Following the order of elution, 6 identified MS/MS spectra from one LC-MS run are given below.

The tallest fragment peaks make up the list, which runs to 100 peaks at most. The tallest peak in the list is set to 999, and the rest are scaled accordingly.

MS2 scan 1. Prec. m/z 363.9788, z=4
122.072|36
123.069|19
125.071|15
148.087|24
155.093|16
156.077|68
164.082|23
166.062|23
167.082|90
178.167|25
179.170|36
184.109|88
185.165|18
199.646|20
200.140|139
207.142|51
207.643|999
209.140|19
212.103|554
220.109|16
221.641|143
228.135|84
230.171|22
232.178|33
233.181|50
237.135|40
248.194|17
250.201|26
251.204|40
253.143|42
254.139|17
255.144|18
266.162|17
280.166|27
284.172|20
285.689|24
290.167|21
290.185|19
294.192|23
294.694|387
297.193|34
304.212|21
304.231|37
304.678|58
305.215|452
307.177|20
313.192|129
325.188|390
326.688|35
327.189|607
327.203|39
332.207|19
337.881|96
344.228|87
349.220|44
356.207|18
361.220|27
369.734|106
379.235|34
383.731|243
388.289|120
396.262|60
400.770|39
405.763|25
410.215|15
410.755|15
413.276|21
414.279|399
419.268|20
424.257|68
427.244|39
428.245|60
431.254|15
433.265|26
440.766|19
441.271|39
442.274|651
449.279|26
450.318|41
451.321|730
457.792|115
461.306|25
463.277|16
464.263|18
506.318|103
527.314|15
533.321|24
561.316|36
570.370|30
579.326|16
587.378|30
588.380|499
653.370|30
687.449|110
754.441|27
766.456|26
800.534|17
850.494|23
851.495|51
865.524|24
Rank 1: [+304.2071]-HPNLVHK[+304.2071] - confident, 99%
Interpreted peaks:
184.109 → internal PN-CO
200.140 → internal NL-CO
209.140 → internal VH-CO
212.103 → internal PN
221.641 → b1(2+)
228.135 → internal NL
237.135 → internal VH
294.694 → y2(2+)
305.215 → tag ion
325.188 → internal PNL
327.189 → b3(2+)
327.203 → internal NLV
337.881 → y6(3+)
344.228 → y3(2+)
383.731 → b4(2+)
400.770 → y4(2+)
414.279 → a1
424.257 → b5-H2O(2+)
433.265 → b5(2+)
442.274 → b1
449.279 → y5-NH3(2+)
451.321 → y1
457.792 → y5(2+)
464.263 → internal NLVH
506.318 → y6(2+)
561.316 → internal PNLVH
570.370 → y2-H2O
588.380 → y2
653.370 → b3
687.449 → y3
766.456 → b4
800.534 → y4
865.524 → b5

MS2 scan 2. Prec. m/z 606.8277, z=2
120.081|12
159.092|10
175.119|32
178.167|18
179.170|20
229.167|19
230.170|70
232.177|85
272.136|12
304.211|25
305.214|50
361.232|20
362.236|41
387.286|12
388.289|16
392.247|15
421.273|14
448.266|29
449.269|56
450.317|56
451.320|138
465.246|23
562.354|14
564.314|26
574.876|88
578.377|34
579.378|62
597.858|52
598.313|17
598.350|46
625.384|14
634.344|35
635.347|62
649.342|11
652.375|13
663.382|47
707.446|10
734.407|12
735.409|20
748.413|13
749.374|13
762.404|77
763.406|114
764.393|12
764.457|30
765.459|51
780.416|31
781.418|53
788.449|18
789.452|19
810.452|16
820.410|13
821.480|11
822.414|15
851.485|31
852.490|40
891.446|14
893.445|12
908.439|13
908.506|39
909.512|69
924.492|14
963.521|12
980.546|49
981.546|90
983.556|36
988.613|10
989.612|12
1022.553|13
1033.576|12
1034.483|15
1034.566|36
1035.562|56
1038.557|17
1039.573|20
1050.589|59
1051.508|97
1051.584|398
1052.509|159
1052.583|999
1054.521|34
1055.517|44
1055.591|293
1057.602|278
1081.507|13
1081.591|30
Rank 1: [+304.2071]-C[+57.0215]VVFNNR - probable, 90%
Interpreted peaks:
120.081 → Imm-F
175.119 → y1
272.136 → y2-NH3
305.214 → tag ion
465.246 → b1
564.314 → b2
598.313 → parent-NH3(2+)
649.342 → y5
663.382 → b3
748.413 → y6
810.452 → b4
924.492 → b5

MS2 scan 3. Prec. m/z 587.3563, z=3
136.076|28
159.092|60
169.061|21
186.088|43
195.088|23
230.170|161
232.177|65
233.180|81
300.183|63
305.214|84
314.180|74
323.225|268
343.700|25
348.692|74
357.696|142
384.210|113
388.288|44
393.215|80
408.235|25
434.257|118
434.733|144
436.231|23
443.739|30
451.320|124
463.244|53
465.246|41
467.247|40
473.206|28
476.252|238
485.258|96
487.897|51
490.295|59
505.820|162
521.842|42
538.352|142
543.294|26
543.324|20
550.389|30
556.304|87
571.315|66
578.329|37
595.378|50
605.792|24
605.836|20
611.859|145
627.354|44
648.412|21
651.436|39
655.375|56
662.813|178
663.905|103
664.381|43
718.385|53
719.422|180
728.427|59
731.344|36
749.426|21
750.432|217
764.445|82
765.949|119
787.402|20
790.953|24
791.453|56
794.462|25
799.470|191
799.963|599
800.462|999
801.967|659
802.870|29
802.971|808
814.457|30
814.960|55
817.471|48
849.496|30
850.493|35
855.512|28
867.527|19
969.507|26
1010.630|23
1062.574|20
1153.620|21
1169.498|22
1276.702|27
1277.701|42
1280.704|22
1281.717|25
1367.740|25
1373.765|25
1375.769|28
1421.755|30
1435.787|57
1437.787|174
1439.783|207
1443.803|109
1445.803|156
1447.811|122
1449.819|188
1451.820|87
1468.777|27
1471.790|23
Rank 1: [+304.2071]-C[+57.0215]LK[+304.2071]PDSK[+304.2071] - probable, 90%
Interpreted peaks:
305.214 → tag ion
451.320 → y1
465.246 → b1
505.820 → b3(2+)
538.352 → y2
578.329 → b2
611.859 → b5(2+)
648.412 → y6(2+)
655.375 → b6(2+)
750.432 → y4
1010.630 → b3

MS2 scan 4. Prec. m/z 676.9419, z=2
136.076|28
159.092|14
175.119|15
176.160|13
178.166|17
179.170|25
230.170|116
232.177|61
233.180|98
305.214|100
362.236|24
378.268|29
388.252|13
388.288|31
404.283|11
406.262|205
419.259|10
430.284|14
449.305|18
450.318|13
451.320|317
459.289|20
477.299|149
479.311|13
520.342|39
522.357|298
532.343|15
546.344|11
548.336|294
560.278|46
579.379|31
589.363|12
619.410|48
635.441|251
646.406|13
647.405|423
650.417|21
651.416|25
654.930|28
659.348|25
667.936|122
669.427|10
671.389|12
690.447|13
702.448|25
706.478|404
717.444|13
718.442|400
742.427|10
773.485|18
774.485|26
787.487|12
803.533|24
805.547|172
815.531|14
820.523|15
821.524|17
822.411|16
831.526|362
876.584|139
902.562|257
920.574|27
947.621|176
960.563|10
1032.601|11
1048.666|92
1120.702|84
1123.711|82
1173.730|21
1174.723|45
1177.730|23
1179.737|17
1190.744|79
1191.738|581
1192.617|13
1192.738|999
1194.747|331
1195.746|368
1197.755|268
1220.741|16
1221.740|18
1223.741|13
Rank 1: [+304.2071]-TAAVALAK[+304.2071] - confident, 99%
Interpreted peaks:
305.214 → tag ion
378.268 → a1
406.262 → b1
430.284 → y6-NH3(2+)
449.305 → a2
451.320 → y1
459.289 → b2-H2O
477.299 → b2
520.342 → a3
522.357 → y2
548.336 → b3
619.410 → a4
635.441 → y3
647.405 → b4
667.936 → parent-H2O(2+)
690.447 → a5
706.478 → y4
718.442 → b5
803.533 → a6
805.547 → y5
831.526 → b6
876.584 → y6
902.562 → b7
947.621 → y7

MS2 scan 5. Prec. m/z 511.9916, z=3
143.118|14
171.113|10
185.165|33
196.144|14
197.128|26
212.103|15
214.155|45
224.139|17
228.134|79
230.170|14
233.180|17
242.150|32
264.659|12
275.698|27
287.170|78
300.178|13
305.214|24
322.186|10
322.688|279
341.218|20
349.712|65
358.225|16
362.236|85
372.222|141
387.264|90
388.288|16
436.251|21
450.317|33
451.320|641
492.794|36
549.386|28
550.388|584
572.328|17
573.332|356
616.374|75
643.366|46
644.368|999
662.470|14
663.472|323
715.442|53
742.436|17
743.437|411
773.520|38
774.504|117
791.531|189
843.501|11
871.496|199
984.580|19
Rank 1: [+304.2071]-GPNAVQLVK[+304.2071] - confident, 99%
Interpreted peaks:
143.118 → internal AV-CO
171.113 → internal AV
212.103 → internal PN
214.155 → internal QL-CO
228.134 → internal VQ
242.150 → internal QL
275.698 → y2(2+)
305.214 → tag ion
341.218 → internal VQL
362.236 → b1
451.320 → y1
550.388 → y2
573.332 → b3
616.374 → a4
644.368 → b4
663.472 → y3
715.442 → a5
743.437 → b5
773.520 → y4-H2O
774.504 → y4-NH3
791.531 → y4
843.501 → a6
871.496 → b6
984.580 → b7

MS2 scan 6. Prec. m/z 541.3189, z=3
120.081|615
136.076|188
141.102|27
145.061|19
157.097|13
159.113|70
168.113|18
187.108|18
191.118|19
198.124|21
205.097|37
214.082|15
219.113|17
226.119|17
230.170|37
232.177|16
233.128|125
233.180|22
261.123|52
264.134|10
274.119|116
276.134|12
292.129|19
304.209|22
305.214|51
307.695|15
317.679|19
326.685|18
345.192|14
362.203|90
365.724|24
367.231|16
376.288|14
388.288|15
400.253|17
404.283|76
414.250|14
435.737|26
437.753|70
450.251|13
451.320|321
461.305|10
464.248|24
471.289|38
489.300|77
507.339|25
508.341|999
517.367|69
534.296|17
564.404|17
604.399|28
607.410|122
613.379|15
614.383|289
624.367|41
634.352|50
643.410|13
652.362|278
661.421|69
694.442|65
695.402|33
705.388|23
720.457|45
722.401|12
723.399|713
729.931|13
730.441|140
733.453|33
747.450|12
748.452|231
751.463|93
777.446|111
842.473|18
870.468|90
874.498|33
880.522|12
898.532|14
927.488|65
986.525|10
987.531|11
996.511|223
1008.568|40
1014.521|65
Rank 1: [+304.2071]-VLSGSPYYK[+304.2071] - confident, 99%
Interpreted peaks:
136.076 → Imm-Y
305.214 → tag ion
307.695 → y2(2+)
376.288 → a1
404.283 → b1
437.753 → y4(2+)
451.320 → y1
517.367 → b2
604.399 → b3
614.383 → y2
643.410 → b4-H2O
661.421 → b4
720.457 → a5
730.441 → b5-H2O
748.452 → b5
777.446 → y3
874.498 → y4
1008.568 → b7
Probable second peptide in the scan: [+304.2071]-PSYAFGSVGK[+304.2071], 3+, precursor 540.98. Ions: b2 489.300, y2 508.341, y3 607.410, b3 652.362, y4 694.442, b4 723.399, y5 751.463, b5 870.468, y6 898.532, b6 927.488, b7 1014.521

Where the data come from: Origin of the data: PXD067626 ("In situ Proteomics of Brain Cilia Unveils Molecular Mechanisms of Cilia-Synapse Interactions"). This sample is of Mus musculus origin. Sample conditions: extract: streptavidin-enriched biotinylated proteins; fraction: fraction 9. Digestion enzyme: trypsin. Fragmentation | HCD.